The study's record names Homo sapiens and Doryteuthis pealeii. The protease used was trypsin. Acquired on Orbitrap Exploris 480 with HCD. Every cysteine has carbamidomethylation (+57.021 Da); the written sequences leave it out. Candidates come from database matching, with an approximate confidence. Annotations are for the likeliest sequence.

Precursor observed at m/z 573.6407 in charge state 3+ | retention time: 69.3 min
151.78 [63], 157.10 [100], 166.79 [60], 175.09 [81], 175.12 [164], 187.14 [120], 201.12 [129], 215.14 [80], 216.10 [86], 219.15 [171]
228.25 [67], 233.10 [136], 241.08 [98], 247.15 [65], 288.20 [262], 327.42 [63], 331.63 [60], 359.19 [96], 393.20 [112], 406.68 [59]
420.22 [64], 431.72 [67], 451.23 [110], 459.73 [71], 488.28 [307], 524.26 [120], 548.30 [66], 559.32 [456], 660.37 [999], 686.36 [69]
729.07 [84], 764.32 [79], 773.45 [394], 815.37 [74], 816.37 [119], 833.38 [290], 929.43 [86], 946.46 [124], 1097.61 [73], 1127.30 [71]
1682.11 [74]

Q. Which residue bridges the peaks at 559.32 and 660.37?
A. The two peaks differ by 101.05; this matches threonine (T), residue mass 101.05.

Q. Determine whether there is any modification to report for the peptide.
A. No modification to report.

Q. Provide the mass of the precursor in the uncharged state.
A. Subtract 1.00728 from the m/z and multiply the result by 3: 1717.900 Da.

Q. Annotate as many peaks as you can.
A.
175.12,y1+
288.20,y2+
488.28,y4+
559.32,y5+
660.37,y6+
773.45,y7+
247.15,b2+
833.38,b8+
946.46,b9+
815.37,b8-H2O+
929.43,b9-NH3+
219.15,a2+
187.14,int. IT-CO
215.14,int. IT

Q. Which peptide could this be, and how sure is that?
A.
1) VFDKDGNGLITAAELR [0.99]

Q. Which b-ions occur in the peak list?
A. b2, b8 and b9.